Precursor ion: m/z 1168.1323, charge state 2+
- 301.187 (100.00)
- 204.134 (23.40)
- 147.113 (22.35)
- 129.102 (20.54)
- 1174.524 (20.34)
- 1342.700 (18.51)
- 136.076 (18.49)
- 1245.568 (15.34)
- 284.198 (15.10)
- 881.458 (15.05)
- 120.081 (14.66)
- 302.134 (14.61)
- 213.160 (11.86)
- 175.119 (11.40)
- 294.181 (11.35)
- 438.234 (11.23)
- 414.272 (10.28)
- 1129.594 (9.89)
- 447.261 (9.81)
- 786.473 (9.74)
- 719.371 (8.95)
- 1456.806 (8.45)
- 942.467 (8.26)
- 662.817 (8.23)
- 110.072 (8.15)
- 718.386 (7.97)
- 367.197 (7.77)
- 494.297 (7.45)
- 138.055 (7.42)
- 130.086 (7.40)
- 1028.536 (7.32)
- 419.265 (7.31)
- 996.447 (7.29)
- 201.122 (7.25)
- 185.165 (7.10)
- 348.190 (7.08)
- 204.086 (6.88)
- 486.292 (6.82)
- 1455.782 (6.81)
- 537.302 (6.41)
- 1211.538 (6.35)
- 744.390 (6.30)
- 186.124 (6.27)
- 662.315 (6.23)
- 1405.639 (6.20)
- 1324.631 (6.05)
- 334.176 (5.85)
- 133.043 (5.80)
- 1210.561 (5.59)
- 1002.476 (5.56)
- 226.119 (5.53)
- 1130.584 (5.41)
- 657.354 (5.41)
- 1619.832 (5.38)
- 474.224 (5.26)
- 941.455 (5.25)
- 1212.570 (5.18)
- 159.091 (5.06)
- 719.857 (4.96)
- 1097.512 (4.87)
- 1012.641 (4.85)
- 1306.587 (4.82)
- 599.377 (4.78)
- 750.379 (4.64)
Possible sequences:
1. LFAQQC[Trioxidation]KEVDILISTALIPGK, probability 0.35
Observed mass: 2334.250 Da
Peak assignments:
mz,ion
147.113,y1
204.134,y2
301.187,y3
414.272,y4
786.473,y8
1012.641,y10
996.447,b8
662.315,b11^2+
129.102,y1-H2O
130.086,y1-NH3
186.124,y2-H2O
1306.587,b11-NH3
120.081,Imm-F
662.817,b11^2+ iso1

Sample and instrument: This sample is of Mus musculus origin. Membrane preparations extracted with 100 mM Na2CO3 pH 11, pellets solubilized in ComplexioLyte91, short SDS-PAGE, in-gel tryptic digestion; nanoLC C18 reversed-phase, LTQ Orbitrap XL (also Q Exactive HF-X), label-free quantification. Sample details: genotype: wild type; material: heart; extract: integral membrane fraction (carbonate-extracted); time: adult. Digestion enzyme: trypsin.